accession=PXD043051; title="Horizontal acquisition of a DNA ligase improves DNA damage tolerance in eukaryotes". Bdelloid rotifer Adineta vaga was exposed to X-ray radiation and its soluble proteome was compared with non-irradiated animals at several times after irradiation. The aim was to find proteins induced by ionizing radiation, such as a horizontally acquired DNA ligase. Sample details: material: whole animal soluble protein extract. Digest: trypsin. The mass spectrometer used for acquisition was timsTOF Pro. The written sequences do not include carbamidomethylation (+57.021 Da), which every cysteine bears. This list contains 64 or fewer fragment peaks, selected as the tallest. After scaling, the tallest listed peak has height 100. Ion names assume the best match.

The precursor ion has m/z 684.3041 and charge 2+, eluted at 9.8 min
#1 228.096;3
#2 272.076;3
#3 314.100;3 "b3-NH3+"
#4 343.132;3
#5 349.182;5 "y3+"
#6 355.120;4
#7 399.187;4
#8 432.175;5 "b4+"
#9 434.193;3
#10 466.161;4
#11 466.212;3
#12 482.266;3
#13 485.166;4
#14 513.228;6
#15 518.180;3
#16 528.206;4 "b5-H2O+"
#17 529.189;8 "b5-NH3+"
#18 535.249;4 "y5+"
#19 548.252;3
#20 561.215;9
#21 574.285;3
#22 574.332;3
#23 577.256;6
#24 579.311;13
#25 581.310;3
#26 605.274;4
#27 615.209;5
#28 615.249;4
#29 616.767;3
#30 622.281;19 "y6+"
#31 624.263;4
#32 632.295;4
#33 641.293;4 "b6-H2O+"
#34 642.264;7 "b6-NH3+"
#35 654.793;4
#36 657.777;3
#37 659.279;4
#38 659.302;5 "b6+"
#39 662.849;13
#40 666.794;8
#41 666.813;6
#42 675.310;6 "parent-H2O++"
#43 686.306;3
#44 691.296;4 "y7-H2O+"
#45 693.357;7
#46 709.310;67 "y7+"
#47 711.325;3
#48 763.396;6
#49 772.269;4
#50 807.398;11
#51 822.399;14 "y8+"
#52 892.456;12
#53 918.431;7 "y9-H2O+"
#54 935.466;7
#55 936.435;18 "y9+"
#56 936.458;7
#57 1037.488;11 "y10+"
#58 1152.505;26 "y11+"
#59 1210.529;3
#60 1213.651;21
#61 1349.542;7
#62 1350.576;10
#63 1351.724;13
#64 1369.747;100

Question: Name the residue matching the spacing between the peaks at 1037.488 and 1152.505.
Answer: The separation is 115.017, consistent with aspartate (D) at residue mass 115.027.

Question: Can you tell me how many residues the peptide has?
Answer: Peptide length = 13 residues.

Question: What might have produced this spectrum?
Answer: SQDTNLSSADSSR (secure, 99%)

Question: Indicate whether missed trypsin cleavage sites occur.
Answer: Zero.

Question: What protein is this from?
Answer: Uncharacterized protein (EDS130_LOCUS978, A0A814BQJ0, Adineta ricciae), residues 372 to 384; number of other genes with the same peptide: 1.

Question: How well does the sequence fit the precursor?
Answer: m/z (calc) = 684.3053; error = -1.8 ppm.

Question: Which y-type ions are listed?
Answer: y3, y5, y6, y7, y8, y9, y10 and y11.